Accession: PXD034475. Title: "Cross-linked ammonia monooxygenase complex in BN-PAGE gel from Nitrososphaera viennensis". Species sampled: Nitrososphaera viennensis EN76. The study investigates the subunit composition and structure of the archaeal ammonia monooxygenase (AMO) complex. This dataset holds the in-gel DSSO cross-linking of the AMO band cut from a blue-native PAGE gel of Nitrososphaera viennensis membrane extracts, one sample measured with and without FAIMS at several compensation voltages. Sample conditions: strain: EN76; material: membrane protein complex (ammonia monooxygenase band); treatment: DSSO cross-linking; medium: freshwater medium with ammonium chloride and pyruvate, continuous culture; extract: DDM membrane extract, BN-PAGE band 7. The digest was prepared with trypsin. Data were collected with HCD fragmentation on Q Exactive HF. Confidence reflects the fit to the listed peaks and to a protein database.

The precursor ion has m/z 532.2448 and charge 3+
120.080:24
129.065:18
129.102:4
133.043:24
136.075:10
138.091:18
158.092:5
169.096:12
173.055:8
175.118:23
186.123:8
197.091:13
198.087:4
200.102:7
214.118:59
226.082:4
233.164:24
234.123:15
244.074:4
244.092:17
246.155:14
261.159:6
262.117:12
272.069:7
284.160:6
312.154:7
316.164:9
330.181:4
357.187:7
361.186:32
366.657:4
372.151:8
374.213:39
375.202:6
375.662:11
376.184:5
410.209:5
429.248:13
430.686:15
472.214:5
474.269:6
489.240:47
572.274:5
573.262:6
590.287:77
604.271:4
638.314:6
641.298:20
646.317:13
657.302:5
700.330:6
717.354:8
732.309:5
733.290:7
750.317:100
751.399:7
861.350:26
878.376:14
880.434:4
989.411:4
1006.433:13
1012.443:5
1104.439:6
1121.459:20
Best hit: VNFIDGAQC(cam)TDQAR (0.99)
Formula: C65H103N21O24S | Monoisotopic mass: 1593.7206 Da | Precursor error: -5.0 ppm | Bonds covered: 12 of 13 | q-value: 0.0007 | Protein match: DUF11 domain-containing protein (NVIE_000940, A0A060HFX5) | Taxon: Nitrososphaera viennensis | Precursor neutral mass: 1593.713 Da
Assigned peaks:
175.118  y1
246.155  y2
374.213  y3
489.240  y4
590.287  y5
750.317  y6
375.662  y6(2+)
878.376  y7
1006.433  y9
1121.459  y10
214.118  b2
361.186  b3
474.269  b4
646.317  b6
717.354  b7
158.092  y1-17
357.187  y3-17
472.214  y4-17
573.262  y5-17
732.309  y6-18
733.290  y6-17
366.657  y6-18(2+)
861.350  y7-17
430.686  y7-18(2+)
989.411  y9-17
1104.439  y10-17
197.091  b2-17
572.274  b5-17
700.330  b7-17
186.123  a2
129.065  internal GA
173.055  internal DG
200.102  internal AQ
233.164  internal FI-28
234.123  internal NF-28
244.092  internal DQ
261.159  internal FI
262.117  internal NF
372.151  internal DGAQ
375.202  internal NFI
376.184  internal FID
120.080  F immonium
133.043  C(cam) immonium